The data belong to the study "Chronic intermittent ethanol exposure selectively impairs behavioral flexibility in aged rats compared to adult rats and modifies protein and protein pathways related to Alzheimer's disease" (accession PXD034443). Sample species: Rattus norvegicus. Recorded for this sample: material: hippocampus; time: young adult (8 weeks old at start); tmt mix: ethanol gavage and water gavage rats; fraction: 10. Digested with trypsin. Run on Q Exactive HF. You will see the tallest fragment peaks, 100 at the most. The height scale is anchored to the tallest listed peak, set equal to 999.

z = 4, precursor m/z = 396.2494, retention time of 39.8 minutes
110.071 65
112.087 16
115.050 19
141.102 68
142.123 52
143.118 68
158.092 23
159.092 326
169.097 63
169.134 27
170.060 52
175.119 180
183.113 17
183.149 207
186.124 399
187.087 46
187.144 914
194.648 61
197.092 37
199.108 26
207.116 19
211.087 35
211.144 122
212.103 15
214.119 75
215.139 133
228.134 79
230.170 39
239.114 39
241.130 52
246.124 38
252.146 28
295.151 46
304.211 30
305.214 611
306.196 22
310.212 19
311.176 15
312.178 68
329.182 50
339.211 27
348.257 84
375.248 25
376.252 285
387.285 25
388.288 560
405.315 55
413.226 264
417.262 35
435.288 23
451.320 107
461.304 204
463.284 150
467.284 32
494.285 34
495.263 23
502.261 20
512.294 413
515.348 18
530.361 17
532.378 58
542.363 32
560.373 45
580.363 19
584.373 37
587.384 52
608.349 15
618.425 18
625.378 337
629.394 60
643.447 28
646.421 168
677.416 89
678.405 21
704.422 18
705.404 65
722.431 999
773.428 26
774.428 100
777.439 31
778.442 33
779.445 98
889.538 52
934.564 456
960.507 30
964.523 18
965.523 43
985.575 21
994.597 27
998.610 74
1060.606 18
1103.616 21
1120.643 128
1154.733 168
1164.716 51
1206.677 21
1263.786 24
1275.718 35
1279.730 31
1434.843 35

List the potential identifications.
TLNVK(+304.21)PLVTHR
Est. probability: 0.99
Alternative assignments: none

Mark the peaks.
m/z 110.07: imm(H)
m/z 112.09: imm(R-NH3)
m/z 158.09: y1-NH3
m/z 175.12: y1
m/z 187.14: a2
m/z 207.12: y3^2
m/z 215.14: b2
m/z 295.15: y2-NH3
m/z 305.21: whole tag
m/z 310.21: PLV internal
m/z 312.18: y2
m/z 329.18: b3
m/z 413.23: y3
m/z 494.29: y4-H2O
m/z 495.26: y4-NH3
m/z 512.29: y4
m/z 608.35: y5-NH3
m/z 625.38: y5
m/z 643.45: K(+304.21)PL internal
m/z 646.42: NVK(+304.21) internal
m/z 705.40: y6-NH3
m/z 722.43: y6
m/z 1154.73: y7